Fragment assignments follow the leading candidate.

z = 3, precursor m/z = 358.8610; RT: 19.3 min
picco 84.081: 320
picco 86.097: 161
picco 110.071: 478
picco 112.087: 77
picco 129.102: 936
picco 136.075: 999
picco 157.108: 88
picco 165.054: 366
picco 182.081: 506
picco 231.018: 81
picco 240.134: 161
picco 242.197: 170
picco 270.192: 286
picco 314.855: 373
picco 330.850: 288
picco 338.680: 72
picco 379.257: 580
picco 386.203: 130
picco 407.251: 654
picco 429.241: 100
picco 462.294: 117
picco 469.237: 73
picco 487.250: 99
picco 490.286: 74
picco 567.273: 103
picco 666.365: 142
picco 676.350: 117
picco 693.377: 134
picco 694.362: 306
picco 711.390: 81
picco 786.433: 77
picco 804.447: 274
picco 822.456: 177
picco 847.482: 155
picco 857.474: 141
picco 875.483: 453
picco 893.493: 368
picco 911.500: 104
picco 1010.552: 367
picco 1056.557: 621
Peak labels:
mz,ion
182.081,y1 +Y
567.273,y5
270.192,b2 +RI
407.251,b3 +H
694.362,b6 +TGE
822.456,b7 +K
893.493,b8 +A
490.286,b4-H2O
676.350,b6-H2O
338.680,b6-H2O(2+)
804.447,b7-H2O
875.483,b8-H2O
242.197,a2
379.257,a3
666.365,a6
386.203,int. GEKA
84.081,Imm-K-NH3
86.097,Imm-L/I
110.071,Imm-H
112.087,Imm-R-NH3
136.075,Imm-Y
Putative peptide: RIHTGEKAY
Probability correct: 55%
Not ruled out: RLHTGEKAY, probability 40%

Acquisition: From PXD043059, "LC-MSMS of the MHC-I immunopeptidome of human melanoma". Sample organism: Homo sapiens. Sample conditions: extract: MHC class I immunoprecipitated peptides. Peptides analyzed as is, no protease digest. What were the spectra measured on? orbitrap.